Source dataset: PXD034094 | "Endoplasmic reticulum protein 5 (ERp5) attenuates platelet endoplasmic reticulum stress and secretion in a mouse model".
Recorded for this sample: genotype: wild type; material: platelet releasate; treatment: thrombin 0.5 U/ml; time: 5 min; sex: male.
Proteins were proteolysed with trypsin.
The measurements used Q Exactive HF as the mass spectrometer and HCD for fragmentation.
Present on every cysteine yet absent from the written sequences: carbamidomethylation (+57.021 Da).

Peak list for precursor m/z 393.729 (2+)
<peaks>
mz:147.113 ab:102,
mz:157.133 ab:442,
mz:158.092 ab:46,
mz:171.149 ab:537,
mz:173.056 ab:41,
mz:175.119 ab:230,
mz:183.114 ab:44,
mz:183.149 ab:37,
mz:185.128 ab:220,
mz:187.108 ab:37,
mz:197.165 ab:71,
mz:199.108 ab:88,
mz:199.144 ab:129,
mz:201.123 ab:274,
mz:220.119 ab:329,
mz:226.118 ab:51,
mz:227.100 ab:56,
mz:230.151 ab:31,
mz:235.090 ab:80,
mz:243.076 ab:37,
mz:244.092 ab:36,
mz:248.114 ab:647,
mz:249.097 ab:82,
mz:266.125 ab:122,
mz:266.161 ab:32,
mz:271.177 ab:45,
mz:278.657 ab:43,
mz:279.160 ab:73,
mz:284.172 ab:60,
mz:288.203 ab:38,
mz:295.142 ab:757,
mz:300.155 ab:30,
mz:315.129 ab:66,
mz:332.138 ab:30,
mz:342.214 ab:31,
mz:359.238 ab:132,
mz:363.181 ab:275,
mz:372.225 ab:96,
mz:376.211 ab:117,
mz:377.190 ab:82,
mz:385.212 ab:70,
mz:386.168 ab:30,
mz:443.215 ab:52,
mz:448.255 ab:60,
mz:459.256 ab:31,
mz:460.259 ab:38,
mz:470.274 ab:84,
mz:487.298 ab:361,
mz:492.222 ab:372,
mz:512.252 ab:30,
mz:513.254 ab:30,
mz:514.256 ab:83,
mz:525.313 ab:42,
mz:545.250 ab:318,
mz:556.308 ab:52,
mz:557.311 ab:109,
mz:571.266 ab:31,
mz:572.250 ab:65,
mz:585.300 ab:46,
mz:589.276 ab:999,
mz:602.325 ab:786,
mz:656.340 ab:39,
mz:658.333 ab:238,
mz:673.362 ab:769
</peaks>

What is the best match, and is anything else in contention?
LADQALR, high

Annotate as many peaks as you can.
- 175.119: y1
- 288.203: y2
- 359.238: y3
- 487.298: y4
- 602.325: y5
- 673.362: y6
- 185.128: b2
- 300.155: b3
- 158.092: y1-NH3
- 271.177: y2-NH3
- 342.214: y3-NH3
- 470.274: y4-NH3
- 585.300: y5-NH3
- 656.340: y6-NH3
- 157.133: a2
- 385.212: precursor-NH3 2+
- 315.129: internal-ADQ
- 386.168: internal-ADQA

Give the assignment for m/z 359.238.
Peak m/z 359.238 -> y3: the last 3 residues (ALR), charge 1+.

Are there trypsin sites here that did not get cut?
Zero missed sites.